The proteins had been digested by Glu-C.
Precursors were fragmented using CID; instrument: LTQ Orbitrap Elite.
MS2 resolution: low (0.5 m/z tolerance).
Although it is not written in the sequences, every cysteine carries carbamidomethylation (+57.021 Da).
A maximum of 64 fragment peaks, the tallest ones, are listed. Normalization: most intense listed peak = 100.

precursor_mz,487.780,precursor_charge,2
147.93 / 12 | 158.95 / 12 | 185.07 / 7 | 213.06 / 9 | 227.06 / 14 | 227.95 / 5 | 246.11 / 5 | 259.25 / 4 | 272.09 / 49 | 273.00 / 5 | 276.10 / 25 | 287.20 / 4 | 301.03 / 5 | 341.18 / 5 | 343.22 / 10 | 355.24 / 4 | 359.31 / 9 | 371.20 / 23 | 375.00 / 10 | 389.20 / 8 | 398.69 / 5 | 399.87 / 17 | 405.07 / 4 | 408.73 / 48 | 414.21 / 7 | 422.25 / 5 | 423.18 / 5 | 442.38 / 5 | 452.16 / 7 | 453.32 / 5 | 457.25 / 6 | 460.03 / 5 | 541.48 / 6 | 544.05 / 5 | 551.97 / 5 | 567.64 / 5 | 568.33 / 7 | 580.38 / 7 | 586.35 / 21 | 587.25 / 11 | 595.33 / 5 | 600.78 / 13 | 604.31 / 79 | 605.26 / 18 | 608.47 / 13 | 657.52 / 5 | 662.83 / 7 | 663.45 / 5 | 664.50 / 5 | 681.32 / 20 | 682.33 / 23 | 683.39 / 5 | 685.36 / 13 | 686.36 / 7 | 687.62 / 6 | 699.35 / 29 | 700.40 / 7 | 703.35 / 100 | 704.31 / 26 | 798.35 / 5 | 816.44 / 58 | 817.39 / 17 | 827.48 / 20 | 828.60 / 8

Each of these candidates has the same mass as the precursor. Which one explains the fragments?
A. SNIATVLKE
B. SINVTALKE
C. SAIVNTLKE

The answer is C. Number of matched b and y ions: 7 for A, 8 for B and 15 for C.

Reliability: very high, 99%
Identified fragments: 147.93 = y1, 158.95 = b2, 272.09 = b3, 276.10 = y2, 343.22 = a4 or y6-H2O(2+), 371.20 = b4, 389.20 = y3, 399.87 = y7-H2O(2+), 408.73 = y7(2+), 457.25 = a5, 568.33 = b6-H2O, 586.35 = b6, 604.31 = y5, 605.26 = y5 iso1, 681.32 = b7-H2O, 682.33 = b7-NH3, 683.39 = b7-NH3 iso1, 685.36 = y6-H2O, 699.35 = b7, 700.40 = b7 iso1, 703.35 = y6, 704.31 = y6 iso1, 798.35 = y7-H2O, 816.44 = y7, 817.39 = y7 iso1, 827.48 = b8, 828.60 = b8 iso1